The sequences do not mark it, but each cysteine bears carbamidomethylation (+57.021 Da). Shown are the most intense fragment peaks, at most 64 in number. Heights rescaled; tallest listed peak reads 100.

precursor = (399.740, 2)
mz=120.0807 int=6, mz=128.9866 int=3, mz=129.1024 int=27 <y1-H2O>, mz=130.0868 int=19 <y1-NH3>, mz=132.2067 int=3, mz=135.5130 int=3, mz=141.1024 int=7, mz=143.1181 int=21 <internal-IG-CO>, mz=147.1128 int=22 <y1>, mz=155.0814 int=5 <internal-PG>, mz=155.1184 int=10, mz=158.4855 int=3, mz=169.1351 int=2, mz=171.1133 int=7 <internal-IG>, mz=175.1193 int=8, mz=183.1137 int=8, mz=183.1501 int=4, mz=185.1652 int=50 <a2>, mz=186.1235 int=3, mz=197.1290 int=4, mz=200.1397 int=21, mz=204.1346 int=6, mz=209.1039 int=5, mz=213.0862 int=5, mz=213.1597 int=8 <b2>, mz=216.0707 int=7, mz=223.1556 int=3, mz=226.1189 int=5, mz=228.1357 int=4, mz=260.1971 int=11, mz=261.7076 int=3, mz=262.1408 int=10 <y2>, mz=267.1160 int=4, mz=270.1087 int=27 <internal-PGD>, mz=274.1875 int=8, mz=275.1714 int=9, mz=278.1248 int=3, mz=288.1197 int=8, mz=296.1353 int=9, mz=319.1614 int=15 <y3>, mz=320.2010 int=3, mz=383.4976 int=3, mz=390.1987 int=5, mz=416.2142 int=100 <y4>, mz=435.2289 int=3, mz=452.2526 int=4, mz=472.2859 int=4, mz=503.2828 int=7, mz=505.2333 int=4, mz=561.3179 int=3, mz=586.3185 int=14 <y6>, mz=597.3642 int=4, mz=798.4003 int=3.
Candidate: VIGLPGDK 99%
Formula: C36H63N9O11
Bonds covered: 5 of 7
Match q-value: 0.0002
Source protein: Signal peptidase I (lepB, B4F048)
Position in protein: 148-155

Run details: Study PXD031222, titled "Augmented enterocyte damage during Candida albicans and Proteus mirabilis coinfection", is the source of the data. Species in the dataset: Candida albicans and Proteus mirabilis HI4320. The peptides result from digestion with trypsin. Acquired on Q Exactive HF.